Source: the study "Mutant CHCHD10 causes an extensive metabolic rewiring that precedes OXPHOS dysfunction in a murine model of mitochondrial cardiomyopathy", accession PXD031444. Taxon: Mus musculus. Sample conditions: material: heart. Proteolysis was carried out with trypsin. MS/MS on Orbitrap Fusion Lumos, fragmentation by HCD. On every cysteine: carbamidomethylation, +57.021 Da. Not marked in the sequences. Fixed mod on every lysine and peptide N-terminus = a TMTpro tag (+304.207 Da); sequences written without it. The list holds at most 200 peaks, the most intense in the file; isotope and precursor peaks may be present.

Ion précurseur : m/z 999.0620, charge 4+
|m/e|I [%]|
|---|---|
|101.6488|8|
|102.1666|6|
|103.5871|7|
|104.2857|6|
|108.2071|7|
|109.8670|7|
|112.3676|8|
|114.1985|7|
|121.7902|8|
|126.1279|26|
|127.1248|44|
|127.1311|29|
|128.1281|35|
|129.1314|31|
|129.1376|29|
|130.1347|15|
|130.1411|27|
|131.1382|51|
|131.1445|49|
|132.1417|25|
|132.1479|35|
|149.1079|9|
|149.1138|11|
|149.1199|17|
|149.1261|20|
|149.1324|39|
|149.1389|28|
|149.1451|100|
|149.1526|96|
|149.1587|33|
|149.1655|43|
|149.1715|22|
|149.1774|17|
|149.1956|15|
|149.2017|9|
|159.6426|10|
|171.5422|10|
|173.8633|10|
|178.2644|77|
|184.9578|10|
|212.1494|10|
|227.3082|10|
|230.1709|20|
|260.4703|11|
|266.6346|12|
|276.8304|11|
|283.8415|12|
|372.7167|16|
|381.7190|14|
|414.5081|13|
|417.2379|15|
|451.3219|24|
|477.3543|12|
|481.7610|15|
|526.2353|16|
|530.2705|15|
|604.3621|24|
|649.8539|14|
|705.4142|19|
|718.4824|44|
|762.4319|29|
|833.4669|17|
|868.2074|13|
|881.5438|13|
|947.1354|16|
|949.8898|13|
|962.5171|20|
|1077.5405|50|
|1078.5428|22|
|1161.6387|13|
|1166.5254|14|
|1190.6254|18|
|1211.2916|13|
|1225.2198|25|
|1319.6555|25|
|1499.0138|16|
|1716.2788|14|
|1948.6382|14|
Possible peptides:
* GIETGAEDLEILPNGLTFFSTGLKYPGIK [90%]
PTMs: only the fixed ones | Calculated mass: 3992.2332 Da | Precursor mass error: -3.6 ppm | Matched intensity: 41% | Cleavages seen: 11 of 28 | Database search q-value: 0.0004 | Species: Mus musculus | Measured neutral mass: 3992.219 Da | Order taken from the database: G1-E3, I11-K24, P26-I28
Interpreted peaks:
- y(1), 451.3219
- y(4), 718.4824
- y(5), 881.5438
- b(3), 604.3621
- b(4), 705.4142
- b(5), 762.4319
- b(6), 833.4669
- b(7), 962.5171
- b(8), 1077.5405
- b(9), 1190.6254
- b(10), 1319.6555
- reporter, 126.1279
- reporter, 127.1248
- reporter, 127.1311
- reporter, 128.1281
- reporter, 129.1314
- reporter, 129.1376
- reporter, 130.1347
- reporter, 130.1411
- reporter, 131.1382
- reporter, 131.1445
- reporter, 132.1417
- reporter, 132.1479
- b(8) M+1, 1078.5428